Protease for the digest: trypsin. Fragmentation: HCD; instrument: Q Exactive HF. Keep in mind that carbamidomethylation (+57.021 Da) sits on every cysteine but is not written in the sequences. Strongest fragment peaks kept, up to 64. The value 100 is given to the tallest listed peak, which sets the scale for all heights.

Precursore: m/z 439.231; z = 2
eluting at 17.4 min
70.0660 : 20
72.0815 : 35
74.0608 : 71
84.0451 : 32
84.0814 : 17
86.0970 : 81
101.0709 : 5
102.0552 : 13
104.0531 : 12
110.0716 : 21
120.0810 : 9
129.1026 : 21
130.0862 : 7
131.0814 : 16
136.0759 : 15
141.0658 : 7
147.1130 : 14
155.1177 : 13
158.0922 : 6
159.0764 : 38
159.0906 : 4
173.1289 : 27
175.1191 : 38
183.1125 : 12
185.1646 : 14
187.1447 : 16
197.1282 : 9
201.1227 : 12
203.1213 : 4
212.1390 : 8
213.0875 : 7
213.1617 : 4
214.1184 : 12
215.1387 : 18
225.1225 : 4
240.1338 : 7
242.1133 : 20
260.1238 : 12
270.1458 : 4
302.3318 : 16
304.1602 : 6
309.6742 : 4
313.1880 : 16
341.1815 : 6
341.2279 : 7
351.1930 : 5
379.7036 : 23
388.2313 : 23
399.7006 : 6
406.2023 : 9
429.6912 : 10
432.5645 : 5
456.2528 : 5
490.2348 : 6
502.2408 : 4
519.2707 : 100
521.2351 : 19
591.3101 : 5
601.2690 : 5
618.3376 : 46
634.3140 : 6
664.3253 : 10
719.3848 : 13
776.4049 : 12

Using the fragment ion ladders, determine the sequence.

The precursor at m/z 439.231 with charge 2+ has a neutral mass of 876.447 Da.

y fragments, read from the C-terminus, starting with one water and one proton (19.018):
y1 175.1191: +156.1013 = R
y3 388.2313: +213.1122 = a gap that could be G + R, or N + V
y4 519.2707: +131.0394 = M
y5 618.3376: +99.0669 = V
y6 719.3848: +101.0472 = T
y7 776.4049: +57.0201 = G
From the final y ion to the whole peptide (MH+): 101.05 = T

Beginning at a proton (1.007), read the b ions from the N-terminus:
b2 159.0764: +158.0691 = a gap that could be A + S, or G + T
b3 260.1238: +101.0474 = T
b5 490.2348: +230.1110 = a gap that could be M + V
Gap between the last b ion and the whole peptide (MH+, less water): 369.21 = a gap that this step does not resolve

From these steps alone: TGTVM[213.1122]R.

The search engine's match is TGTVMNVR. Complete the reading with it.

The gap of 213.1122 is NV, calculated 213.111.
Its calculated mass is 876.449 Da, and the precursor gives 876.447.

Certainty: very strong, 99%
Annotation: y1 at 175.12; y3 at 388.23; y4 at 519.27; y5 at 618.34; y5 2+ at 309.67; y6 at 719.38; y7 at 776.40; b2 at 159.08; b3 at 260.12; b5 at 490.23; y1-NH3 at 158.09; y4-NH3 at 502.24; y6-H2O 2+ at 351.19; y7-H2O 2+ at 379.70; b2-H2O at 141.07; b3-H2O at 242.11; b4-H2O at 341.18; a1 at 74.06; a2 at 131.08; internal TV-CO at 173.13; internal TV-H2O at 183.11; internal TV at 201.12; internal NV at 214.12; imm V at 72.08; imm M at 104.05